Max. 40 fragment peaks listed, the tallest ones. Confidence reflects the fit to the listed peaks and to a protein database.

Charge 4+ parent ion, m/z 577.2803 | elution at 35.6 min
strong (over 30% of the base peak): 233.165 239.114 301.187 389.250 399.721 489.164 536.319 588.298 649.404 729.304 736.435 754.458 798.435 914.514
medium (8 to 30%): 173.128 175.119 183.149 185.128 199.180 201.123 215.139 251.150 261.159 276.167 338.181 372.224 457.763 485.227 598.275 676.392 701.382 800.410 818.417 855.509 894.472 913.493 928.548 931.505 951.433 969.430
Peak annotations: 173.128: internal-LS-CO; 175.119: y1; 201.123: internal-LS; 215.139: internal-IT; 233.165: internal-LF-CO; 239.114: b2; 261.159: internal-LF; 276.167: y2; 338.181: b3; 372.224: y3-NH3; 389.250: y3; 485.227: b8++; 489.164: internal-PEM[Oxidation]D; 536.319: y4; 598.275: b10++; 649.404: y5; 729.304: b12++; 736.435: y6; 951.433: b8-H2O
Candidate peptides:
1) THVDC[Carbamidomethyl]DKLPEM[Oxidation]DLSLFITR (90%)
Modified residues: carbamidomethylation on C5 and oxidation on M11
Monoisotopic mass: 2305.1083 Da
Bonds covered: 11 of 18
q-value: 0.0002

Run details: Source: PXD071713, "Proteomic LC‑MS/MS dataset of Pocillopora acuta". The biological material was derived from Pocillopora acuta. Sample details: material: whole larvae (pool of 10); time: stage 4 settler. enzyme=trypsin. Run on Q Exactive HF, fragmented with HCD.